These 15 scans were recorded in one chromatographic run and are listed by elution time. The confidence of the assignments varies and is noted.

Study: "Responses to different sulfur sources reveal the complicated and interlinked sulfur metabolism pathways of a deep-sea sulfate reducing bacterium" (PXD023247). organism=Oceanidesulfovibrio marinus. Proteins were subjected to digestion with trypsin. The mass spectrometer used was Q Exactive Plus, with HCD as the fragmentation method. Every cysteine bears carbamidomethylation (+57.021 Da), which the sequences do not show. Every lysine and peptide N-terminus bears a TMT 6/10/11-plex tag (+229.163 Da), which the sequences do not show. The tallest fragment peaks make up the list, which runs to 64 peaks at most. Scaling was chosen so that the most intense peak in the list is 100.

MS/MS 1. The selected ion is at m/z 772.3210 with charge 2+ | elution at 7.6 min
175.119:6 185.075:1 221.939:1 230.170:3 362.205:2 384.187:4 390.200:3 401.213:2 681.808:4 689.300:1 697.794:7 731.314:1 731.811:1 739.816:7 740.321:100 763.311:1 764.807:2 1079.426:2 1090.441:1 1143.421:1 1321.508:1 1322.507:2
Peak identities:
- y(1), 175.119
- whole tag, 230.170
- a(1), 362.205
- y(3)-17, 384.187
- b(1), 390.200
- y(3), 401.213
- y(6), 689.300
- p-64^2, 740.321
- p-18^2, 763.311
- b(8)-64, 1079.426
- y(10)-64, 1090.441
- b(8), 1143.421
Likeliest peptide: CGTCM[+15.9949]GACPER
Estimated confidence: good
Precursor error: +1.6 ppm
Order not shown by the fragments: G2-M5, G6-C8, P9-E10

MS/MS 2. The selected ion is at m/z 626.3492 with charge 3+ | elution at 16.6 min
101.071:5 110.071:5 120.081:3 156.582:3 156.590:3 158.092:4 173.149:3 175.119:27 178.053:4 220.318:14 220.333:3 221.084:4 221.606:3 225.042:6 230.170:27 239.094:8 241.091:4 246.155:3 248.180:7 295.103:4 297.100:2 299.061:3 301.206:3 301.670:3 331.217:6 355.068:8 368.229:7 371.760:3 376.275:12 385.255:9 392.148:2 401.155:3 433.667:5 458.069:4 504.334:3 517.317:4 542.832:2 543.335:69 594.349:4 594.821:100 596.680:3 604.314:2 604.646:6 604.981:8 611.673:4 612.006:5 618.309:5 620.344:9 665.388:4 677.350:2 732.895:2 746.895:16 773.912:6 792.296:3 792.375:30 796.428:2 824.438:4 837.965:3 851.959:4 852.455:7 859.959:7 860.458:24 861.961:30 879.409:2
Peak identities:
- immonium Q, 101.071
- y(1)-17, 158.092
- y(1), 175.119
- whole tag, 230.170
- b(1), 331.217
- y(3)-17, 368.229
- y(4)^2, 371.760
- y(3), 385.255
- b(3), 517.317
- y(7)^2, 543.335
- p-18^3, 620.344
- b(4), 677.350
- b(9)^2, 746.895
- y(11)^2, 773.912
- b(5), 792.375
- b(11)^2, 851.959
- b(11)^2 M+1, 852.455
- b(6), 879.409
Likeliest peptide: TSVCDSQQKPLR
Estimated confidence: firm
Precursor error: +0.8 ppm
Order not shown by the fragments: S2-V3, P10-L11

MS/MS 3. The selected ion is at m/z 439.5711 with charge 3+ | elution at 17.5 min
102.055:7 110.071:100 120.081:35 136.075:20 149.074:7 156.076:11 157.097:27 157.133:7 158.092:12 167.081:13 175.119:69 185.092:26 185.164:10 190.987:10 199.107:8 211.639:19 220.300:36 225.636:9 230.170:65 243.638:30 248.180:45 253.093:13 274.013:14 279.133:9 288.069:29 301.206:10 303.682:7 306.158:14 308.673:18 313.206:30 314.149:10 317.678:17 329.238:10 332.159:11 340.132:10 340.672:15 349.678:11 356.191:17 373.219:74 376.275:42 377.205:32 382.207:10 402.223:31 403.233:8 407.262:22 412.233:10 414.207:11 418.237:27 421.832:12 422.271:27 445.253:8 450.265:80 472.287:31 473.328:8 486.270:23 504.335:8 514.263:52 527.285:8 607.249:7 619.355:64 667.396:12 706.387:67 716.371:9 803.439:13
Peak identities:
- immonium H, 110.071
- immonium F, 120.081
- PS-28 internal, 157.097
- y(1)-17, 158.092
- PS-18 internal, 167.081
- y(1), 175.119
- PS internal, 185.092
- PT internal, 199.107
- whole tag, 230.170
- b(3)^2, 306.158
- PSF-18 internal, 314.149
- PSF internal, 332.159
- b(4)-18^2, 340.672
- b(4)^2, 349.678
- y(3)-17, 356.191
- y(3), 373.219
- b(1), 377.205
- y(7)^2, 402.223
- b(5)-18^2, 414.207
- p-64^3, 418.237
- b(2)-64, 450.265
- y(4), 472.287
- a(2), 486.270
- b(2), 514.263
- y(5), 619.355
- y(6), 706.387
- y(7), 803.439
Likeliest peptide: M[+15.9949]HPSFVPTR
Estimated confidence: firm
Precursor error: +0.4 ppm
Protein: Pyruvoyl-dependent arginine decarboxylase AaxB (DQK91_08280, A0A6P1ZHC0)
Order not shown by the fragments: P7-T8

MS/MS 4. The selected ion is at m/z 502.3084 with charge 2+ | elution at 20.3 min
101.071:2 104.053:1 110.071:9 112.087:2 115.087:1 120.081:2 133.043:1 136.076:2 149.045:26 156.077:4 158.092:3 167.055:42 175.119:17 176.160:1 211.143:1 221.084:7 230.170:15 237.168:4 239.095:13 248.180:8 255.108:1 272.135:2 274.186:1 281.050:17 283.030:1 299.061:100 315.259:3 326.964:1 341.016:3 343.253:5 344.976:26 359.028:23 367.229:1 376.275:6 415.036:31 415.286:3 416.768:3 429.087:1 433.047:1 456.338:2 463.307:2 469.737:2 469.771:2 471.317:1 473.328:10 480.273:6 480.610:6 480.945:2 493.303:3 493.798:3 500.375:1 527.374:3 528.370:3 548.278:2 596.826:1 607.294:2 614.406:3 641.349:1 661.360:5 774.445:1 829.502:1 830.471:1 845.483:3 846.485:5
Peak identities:
- immonium R-17, 112.087
- y(1)-17, 158.092
- y(1), 175.119
- whole tag, 230.170
- y(2)-17, 272.135
- a(1), 315.259
- b(1), 343.253
- b(2), 456.338
- p-18^2, 493.303
- p-17^2, 493.798
- b(3), 527.374
- y(5), 548.278
- b(4), 614.406
- y(6), 661.360
- b(6), 829.502
Likeliest peptide: ILASTNR
Estimated confidence: fair
Runners-up: LISATNR - speculative

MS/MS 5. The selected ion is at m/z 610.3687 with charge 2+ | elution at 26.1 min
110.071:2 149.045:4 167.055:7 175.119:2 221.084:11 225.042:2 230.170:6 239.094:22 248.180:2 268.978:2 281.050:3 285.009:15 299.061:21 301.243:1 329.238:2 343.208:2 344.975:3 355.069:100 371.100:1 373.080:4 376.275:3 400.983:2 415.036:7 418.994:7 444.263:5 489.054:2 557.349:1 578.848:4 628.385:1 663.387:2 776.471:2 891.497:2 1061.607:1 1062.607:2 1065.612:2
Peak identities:
- whole tag, 230.170
- a(1), 301.243
- b(1), 329.238
- y(1), 376.275
- b(2), 444.263
- b(3), 557.349
- b(4), 628.385
- y(4), 663.387
- y(5), 776.471
- y(6), 891.497
Likeliest peptide: VDIASEK
Estimated confidence: good
Precursor error: +0.2 ppm
Order not shown by the fragments: S5-E6

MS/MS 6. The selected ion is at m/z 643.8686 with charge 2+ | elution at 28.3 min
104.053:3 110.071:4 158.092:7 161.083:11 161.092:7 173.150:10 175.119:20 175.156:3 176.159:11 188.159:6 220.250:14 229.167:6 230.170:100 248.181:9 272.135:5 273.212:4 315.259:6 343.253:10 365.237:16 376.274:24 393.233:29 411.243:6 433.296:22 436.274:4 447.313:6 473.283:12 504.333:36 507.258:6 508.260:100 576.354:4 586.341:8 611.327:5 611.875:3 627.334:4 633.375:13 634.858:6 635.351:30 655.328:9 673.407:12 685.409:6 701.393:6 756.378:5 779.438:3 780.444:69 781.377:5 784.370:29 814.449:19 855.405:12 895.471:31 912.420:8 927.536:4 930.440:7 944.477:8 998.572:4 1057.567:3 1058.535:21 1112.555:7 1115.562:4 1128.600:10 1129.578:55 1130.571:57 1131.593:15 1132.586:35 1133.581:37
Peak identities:
- y(1)-17, 158.092
- y(1), 175.119
- whole tag, 230.170
- y(2)-17, 272.135
- a(1), 315.259
- b(1), 343.253
- y(4), 473.283
- b(3), 586.341
- p-18^2, 634.858
- p-17^2, 635.351
- b(4), 685.409
- y(6), 701.393
- b(5), 814.449
- b(6), 927.536
- y(8), 944.477
- b(7), 998.572
Likeliest peptide: LNEVELANR
Estimated confidence: good
Precursor error: +2.6 ppm
Order not shown by the fragments: N2-E3

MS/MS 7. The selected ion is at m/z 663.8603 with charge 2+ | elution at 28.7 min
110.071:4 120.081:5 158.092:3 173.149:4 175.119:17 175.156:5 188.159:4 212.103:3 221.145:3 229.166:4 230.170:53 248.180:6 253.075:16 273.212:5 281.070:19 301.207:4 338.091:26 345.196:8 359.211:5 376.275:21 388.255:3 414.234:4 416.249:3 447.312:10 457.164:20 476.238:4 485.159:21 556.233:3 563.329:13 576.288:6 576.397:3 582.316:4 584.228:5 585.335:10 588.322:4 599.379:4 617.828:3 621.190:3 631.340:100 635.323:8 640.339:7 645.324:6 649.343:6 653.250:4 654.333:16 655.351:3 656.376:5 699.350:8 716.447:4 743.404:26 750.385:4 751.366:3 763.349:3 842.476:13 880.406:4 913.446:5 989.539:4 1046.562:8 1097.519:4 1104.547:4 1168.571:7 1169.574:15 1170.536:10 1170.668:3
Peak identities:
- immonium F, 120.081
- whole tag, 230.170
- b(1), 345.196
- y(1), 376.275
- y(2), 447.312
- b(2), 476.238
- p-17^2, 655.351
- b(4), 751.366
- b(5), 880.406
Likeliest peptide: DMFQEAK
Estimated confidence: good
Precursor error: +0.4 ppm
Order not shown by the fragments: F3-Q4

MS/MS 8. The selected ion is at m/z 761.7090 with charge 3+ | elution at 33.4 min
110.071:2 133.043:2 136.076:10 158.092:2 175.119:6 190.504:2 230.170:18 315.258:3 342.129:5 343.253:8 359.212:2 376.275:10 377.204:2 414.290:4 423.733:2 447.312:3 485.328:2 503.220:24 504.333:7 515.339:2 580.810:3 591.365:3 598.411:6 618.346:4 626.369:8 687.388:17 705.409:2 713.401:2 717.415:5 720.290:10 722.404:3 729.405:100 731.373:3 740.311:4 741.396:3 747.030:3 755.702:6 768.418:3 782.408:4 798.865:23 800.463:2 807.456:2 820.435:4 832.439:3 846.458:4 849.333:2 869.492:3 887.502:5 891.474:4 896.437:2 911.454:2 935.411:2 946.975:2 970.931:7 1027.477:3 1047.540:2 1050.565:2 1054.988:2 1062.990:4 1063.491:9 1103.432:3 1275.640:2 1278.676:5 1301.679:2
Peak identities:
- immonium C(cam), 133.043
- immonium Y, 136.076
- y(1)-17, 158.092
- y(1), 175.119
- whole tag, 230.170
- a(1), 315.258
- b(1), 343.253
- b(2), 414.290
- y(8)^2, 503.220
- b(3), 515.339
- b(5), 687.388
- y(6), 720.290
- p-18^3, 755.702
- b(12)^2, 782.408
- y(13)^2, 798.865
- b(6), 800.463
- y(7), 849.333
- b(7)-18, 869.492
- b(7), 887.502
- y(16)^2, 935.411
- y(17)^2, 970.931
- b(8), 1050.565
- y(9)-17, 1103.432
- b(10), 1278.676
Likeliest peptide: LATGDLSYIDREPCACGR
Estimated confidence: firm
Precursor error: +2.9 ppm
Protein: Phenylacetate--CoA ligase (DQK91_10110, A0A6P1ZHX6)
Order not shown by the fragments: G4-D5, I9-D10, P13-G17

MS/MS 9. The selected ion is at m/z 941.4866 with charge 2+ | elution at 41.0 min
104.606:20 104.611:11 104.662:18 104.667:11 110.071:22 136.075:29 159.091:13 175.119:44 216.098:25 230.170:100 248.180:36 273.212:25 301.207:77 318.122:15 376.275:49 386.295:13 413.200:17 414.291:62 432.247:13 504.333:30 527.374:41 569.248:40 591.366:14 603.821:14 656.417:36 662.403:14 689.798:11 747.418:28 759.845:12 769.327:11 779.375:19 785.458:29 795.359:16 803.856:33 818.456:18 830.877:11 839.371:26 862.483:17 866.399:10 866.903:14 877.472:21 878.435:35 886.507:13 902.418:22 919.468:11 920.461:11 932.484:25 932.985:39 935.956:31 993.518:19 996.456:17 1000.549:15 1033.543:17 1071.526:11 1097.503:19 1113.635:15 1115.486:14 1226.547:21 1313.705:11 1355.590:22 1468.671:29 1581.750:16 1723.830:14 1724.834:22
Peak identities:
- immonium Y, 136.075
- y(1), 175.119
- TGG internal, 216.098
- whole tag, 230.170
- a(1), 273.212
- b(1), 301.207
- y(2)-17, 318.122
- a(2), 386.295
- b(2), 414.291
- b(3), 527.374
- y(4), 569.248
- b(4), 656.417
- y(6), 769.327
- b(5), 785.458
- b(6), 886.507
- p-18^2, 932.484
- p-18^2 M+1, 932.985
- y(9), 996.456
- b(8), 1000.549
- y(10), 1097.503
- b(9), 1113.635
- y(11), 1226.547
- b(11), 1313.705
- y(12), 1355.590
- y(13), 1468.671
- y(14), 1581.750
Likeliest peptide: ALLEETGGIAEAYCR
Estimated confidence: firm
Precursor error: +4.3 ppm
Order not shown by the fragments: A10-E11, A12-C14

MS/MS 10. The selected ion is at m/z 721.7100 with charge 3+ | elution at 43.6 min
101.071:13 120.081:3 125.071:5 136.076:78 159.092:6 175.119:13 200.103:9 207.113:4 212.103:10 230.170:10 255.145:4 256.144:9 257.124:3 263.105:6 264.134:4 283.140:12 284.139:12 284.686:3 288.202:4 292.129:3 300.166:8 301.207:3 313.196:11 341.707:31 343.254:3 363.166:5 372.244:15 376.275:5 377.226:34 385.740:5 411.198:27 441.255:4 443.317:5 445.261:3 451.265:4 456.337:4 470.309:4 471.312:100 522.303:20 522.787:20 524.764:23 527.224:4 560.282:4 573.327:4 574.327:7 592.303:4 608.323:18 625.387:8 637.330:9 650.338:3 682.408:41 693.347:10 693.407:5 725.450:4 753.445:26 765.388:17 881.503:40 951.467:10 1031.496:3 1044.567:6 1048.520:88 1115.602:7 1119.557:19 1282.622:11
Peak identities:
- immonium Q, 101.071
- immonium Y, 136.076
- immonium W, 159.092
- y(1), 175.119
- AQ internal, 200.103
- PGG internal, 212.103
- whole tag, 230.170
- PW-28 internal, 256.144
- GAQ internal, 257.124
- QY-28 internal, 264.134
- PGGA internal, 283.140
- PW internal, 284.139
- y(2), 288.202
- QY internal, 292.129
- b(1), 301.207
- AQY internal, 363.166
- b(2), 372.244
- PGGAQ internal, 411.198
- a(3), 443.317
- y(3), 451.265
- b(3), 471.312
- y(4), 522.303
- y(8)^2, 524.764
- PWQD internal, 527.224
- y(9)^2, 560.282
- b(5), 625.387
- y(5), 637.330
- b(6), 682.408
- a(7), 725.450
- b(7), 753.445
- y(6), 765.388
- b(8), 881.503
- y(7), 951.467
- y(8)-17, 1031.496
- b(9), 1044.567
- y(8), 1048.520
- b(10), 1115.602
- y(9), 1119.557
- y(10), 1282.622
Likeliest peptide: AAVPGGAQYAPWQDAYLR
Estimated confidence: firm
Precursor error: -1.4 ppm
Protein: Leucine-binding protein domain-containing protein (DQK91_20595, A0A6P1ZBK3)
Order not shown by the fragments: P4-G5

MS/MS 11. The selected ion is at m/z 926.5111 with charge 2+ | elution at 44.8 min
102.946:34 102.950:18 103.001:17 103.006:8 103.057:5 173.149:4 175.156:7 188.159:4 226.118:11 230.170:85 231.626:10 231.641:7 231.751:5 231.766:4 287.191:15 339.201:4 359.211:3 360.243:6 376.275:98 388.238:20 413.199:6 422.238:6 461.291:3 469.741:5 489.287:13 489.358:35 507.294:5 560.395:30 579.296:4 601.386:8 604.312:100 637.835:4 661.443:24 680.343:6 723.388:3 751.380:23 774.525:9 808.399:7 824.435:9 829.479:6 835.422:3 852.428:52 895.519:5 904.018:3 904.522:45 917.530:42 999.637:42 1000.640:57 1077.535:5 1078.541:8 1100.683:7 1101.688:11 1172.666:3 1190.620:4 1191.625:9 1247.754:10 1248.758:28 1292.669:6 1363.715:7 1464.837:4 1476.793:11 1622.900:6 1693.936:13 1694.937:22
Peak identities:
- whole tag, 230.170
- b(1), 359.211
- y(1), 376.275
- a(2), 388.238
- b(3), 579.296
- y(3), 601.386
- b(4), 680.343
- y(5), 829.479
- y(8), 1172.666
Likeliest peptide: EGYTPVFPMPQK
Estimated confidence: good
Precursor error: +3.8 ppm
Protein: ABC transporter substrate-binding protein (E8L03_12700, A0ABX6NI48)
Order not shown by the fragments: G2-Y3, P5-F7, P8-M9, P10-Q11
Further peaks fit a co-eluting peptide: GTTDFTPQLTALK/2 at m/z 926.04, with b(3) 489.287, y(2) 489.358, y(3) 560.395, b(4) 604.312, y(4) 661.443, b(5) 751.380, y(5) 774.525, b(6) 852.428, y(7) 999.637, b(8) 1077.535, y(8) 1100.683, b(9) 1190.620, y(9) 1247.754

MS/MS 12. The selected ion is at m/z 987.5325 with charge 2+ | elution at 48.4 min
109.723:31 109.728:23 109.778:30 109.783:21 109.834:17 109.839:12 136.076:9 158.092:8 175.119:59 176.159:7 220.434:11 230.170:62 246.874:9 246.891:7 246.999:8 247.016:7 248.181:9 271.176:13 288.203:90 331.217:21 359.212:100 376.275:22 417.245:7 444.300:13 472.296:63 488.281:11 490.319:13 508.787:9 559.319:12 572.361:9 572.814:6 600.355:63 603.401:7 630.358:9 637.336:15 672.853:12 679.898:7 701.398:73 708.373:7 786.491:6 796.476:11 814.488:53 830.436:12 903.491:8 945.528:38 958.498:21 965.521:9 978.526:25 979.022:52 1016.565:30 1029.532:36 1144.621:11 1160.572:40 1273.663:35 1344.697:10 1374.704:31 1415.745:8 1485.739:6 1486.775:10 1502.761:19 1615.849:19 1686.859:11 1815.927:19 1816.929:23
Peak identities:
- y(1)-17, 158.092
- y(1), 175.119
- whole tag, 230.170
- y(2)-17, 271.176
- y(2), 288.203
- a(1), 331.217
- b(1), 359.212
- y(3), 417.245
- a(2), 444.300
- b(2), 472.296
- y(4), 488.281
- y(5), 559.319
- a(3), 572.361
- b(3), 600.355
- y(6), 630.358
- y(12)^2, 637.336
- b(4), 701.398
- a(5), 786.491
- b(5)-18, 796.476
- b(5), 814.488
- y(8), 830.436
- b(6), 945.528
- y(9), 958.498
- p-18^2, 978.526
- p-17^2, 979.022
- b(7), 1016.565
- y(10), 1029.532
- b(8), 1144.621
- y(11), 1160.572
- b(9), 1273.663
- b(10), 1344.697
- y(13), 1374.704
- b(11), 1415.745
- y(14)-17, 1485.739
- b(12), 1486.775
- y(14), 1502.761
- y(15), 1615.849
- b(14), 1686.859
Likeliest peptide: ELQTLMAQEAAAAELR
Estimated confidence: firm
Precursor error: +2.5 ppm
Order not shown by the fragments: none

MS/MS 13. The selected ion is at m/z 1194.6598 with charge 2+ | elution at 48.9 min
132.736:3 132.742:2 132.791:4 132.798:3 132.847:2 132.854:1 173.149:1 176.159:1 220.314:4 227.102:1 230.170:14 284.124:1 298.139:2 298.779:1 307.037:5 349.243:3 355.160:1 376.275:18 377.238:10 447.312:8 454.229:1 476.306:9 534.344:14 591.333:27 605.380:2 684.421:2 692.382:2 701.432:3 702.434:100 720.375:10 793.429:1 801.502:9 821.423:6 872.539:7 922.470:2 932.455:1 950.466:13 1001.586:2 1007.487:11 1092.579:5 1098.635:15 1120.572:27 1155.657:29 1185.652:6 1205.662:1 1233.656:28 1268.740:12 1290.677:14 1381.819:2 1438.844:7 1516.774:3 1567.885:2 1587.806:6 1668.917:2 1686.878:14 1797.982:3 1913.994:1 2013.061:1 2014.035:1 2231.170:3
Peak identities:
- PE internal, 227.102
- whole tag, 230.170
- GPE internal, 284.124
- PEA internal, 298.139
- a(1), 349.243
- GPEA internal, 355.160
- y(1), 376.275
- b(1), 377.238
- y(2), 447.312
- b(2), 476.306
- y(3), 534.344
- b(3), 591.333
- y(4), 605.380
- y(5)-18, 684.421
- a(4), 692.382
- y(5), 702.434
- b(4), 720.375
- a(5), 793.429
- y(6), 801.502
- b(5), 821.423
- y(7), 872.539
- a(6), 922.470
- b(6)-18, 932.455
- b(6), 950.466
- y(8), 1001.586
- b(7), 1007.487
- a(8), 1092.579
- y(9), 1098.635
- b(8), 1120.572
- y(10), 1155.657
- p-18^2, 1185.652
- a(9), 1205.662
- b(9), 1233.656
- y(11), 1268.740
- b(10), 1290.677
- y(12), 1381.819
- y(13), 1438.844
- b(12), 1516.774
- y(14), 1567.885
- b(13), 1587.806
- b(14), 1686.878
- y(16), 1797.982
Likeliest peptide: FVDETEGLLGPEAVPASAK
Estimated confidence: firm
Precursor error: +2.5 ppm
Order not shown by the fragments: none

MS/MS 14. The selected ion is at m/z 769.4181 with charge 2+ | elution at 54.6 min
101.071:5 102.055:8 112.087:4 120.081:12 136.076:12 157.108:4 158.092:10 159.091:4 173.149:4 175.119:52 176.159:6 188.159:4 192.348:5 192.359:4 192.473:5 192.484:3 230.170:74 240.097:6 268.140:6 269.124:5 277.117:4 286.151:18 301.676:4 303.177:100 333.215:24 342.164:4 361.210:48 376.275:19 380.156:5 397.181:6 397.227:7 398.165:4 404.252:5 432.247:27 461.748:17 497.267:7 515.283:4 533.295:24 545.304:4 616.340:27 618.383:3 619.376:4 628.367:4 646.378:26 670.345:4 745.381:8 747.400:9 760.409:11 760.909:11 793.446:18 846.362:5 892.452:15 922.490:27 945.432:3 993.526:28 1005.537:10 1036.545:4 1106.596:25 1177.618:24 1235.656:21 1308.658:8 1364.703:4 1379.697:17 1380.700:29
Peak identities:
- immonium Q, 101.071
- immonium E, 102.055
- immonium R-17, 112.087
- immonium F, 120.081
- y(1)-18, 157.108
- y(1)-17, 158.092
- y(1), 175.119
- whole tag, 230.170
- FE internal, 277.117
- y(2)-17, 286.151
- y(2), 303.177
- a(1), 333.215
- b(1), 361.210
- a(2), 404.252
- b(2), 432.247
- b(3)-18, 515.283
- b(3), 533.295
- y(4), 545.304
- y(5), 616.340
- a(4), 618.383
- b(4)-18, 628.367
- b(4), 646.378
- y(6), 745.381
- p-18^2, 760.409
- p-18^2 M+1, 760.909
- b(5), 793.446
- y(7), 892.452
- b(6), 922.490
- b(7), 993.526
- y(8), 1005.537
- y(10), 1177.618
- b(9), 1235.656
Likeliest peptide: MATLFEALEQR
Estimated confidence: firm
Precursor error: +2.8 ppm
Order not shown by the fragments: L8-E9

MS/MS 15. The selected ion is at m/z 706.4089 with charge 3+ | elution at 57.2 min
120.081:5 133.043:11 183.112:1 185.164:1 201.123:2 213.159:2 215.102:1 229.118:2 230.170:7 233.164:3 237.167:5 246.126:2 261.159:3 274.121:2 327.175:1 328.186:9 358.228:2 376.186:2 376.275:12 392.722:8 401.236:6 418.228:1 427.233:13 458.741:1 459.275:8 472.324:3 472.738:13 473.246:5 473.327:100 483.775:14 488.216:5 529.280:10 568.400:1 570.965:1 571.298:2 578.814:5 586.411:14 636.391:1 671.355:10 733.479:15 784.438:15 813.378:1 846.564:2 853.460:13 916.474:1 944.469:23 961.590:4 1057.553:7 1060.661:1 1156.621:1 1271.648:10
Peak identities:
- immonium F, 120.081
- immonium C(cam), 133.043
- IV-28 internal, 185.164
- DL-28 internal, 201.123
- IV internal, 213.159
- VD internal, 215.102
- DL internal, 229.118
- whole tag, 230.170
- IF-28 internal, 233.164
- y(2)^2, 237.167
- LC-28 internal, 246.126
- IF internal, 261.159
- LC internal, 274.121
- IVD internal, 328.186
- b(1), 358.228
- DIF internal, 376.186
- y(1), 376.275
- b(2), 459.275
- y(2), 473.327
- CIVD internal, 488.216
- y(3)-18, 568.400
- y(3), 586.411
- b(4), 671.355
- y(4), 733.479
- b(5), 784.438
- y(5), 846.564
- a(6), 916.474
- b(6), 944.469
- y(6), 961.590
- b(7), 1057.553
- y(7), 1060.661
- b(8), 1156.621
- b(9), 1271.648
Likeliest peptide: QTPDLCIVDIFLPK
Estimated confidence: firm
Precursor error: +1.9 ppm
Protein: Response regulator (DQK91_21020, A0A6P1ZC50)
Order not shown by the fragments: P3-D4